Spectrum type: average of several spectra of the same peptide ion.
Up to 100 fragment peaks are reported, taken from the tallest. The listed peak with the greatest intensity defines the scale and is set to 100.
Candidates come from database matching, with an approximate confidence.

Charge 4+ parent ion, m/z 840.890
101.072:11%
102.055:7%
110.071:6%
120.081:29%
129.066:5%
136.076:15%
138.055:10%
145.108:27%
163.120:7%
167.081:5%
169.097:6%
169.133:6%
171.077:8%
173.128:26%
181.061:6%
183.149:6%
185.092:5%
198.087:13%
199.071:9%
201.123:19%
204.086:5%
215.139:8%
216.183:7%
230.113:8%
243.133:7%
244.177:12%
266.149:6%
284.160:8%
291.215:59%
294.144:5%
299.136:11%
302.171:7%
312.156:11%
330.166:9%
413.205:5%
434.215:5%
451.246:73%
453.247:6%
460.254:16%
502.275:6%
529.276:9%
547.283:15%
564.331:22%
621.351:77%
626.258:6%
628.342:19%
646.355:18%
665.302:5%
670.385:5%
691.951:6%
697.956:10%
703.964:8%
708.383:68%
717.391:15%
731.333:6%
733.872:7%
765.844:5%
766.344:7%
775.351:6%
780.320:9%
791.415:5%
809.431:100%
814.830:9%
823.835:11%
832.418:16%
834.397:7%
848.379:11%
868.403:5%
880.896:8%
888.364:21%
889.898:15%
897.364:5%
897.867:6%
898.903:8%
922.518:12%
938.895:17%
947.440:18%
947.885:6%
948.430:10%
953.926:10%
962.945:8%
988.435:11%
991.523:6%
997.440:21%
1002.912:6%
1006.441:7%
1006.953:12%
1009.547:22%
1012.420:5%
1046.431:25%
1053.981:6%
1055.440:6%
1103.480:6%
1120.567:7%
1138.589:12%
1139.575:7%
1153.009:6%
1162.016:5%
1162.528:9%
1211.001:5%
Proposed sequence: (itraq4)-VSESVADDSS(ph)SRDSFTQSLESLTSGLC(cam)K(itraq4)
Confidence: 50%
Other candidates: (itraq4)-VSESVADDS(ph)SSRDSFTQSLESLTSGLC(cam)K(itraq4) (prob. 35%); (itraq4)-VSESVADDSSS(ph)RDSFTQSLESLTSGLC(cam)K(itraq4) (prob. 15%)
Localization is not certain.
Source protein: Lysine-specific demethylase 3B (Kdm3b, Q6ZPY7); Species: Mus musculus
Labelled peaks under the best match:
immonium Q	101.072
immonium E	102.055
immonium F	120.081
intact tag	145.108
internal SL-CO	173.128
internal SL	201.123
internal LT	215.139
a1	216.183
internal TQ	230.113
internal LE	243.133
b1	244.177
internal SLT-H2O	284.160
y1	291.215
internal SLT	302.171
internal SLE-H2O	312.156
internal SLE	330.166
y2-NH3	434.215
y2	451.246
y7-NH3(2+)	453.247
b3	460.254
b4-H2O	529.276
b4	547.283
y3	564.331
y4	621.351
b5-H2O	628.342
b5	646.355
y5	708.383
b6	717.391
b13-H3PO4(2+)	731.333
b13(2+)	780.320
y6-H2O	791.415
y6	809.431
b14-H2O(2+)	814.830
b14(2+)	823.835
b7	832.418
b15-H3PO4(2+)	848.379
b15-H2O(2+)	888.364
b15(2+)	897.364
b15(2+) M+1	897.867
b16-H3PO4(2+)	898.903
y7	922.518
b16-H2O(2+)	938.895
b8	947.440
b16(2+)	947.885
b8 M+1	948.430
b17-H3PO4(2+)	962.945
b17-H2O(2+)	1002.912
b18-H3PO4(2+)	1006.441
b18-H3PO4(2+) M+1	1006.953
y8	1009.547
b18-H2O(2+)	1046.431
b18(2+)	1055.440
y9-H2O	1120.567
y9	1138.589
y9 M+1	1139.575
b21-H2O(2+)	1211.001

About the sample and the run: Derived from Mus musculus. Fragmented by HCD.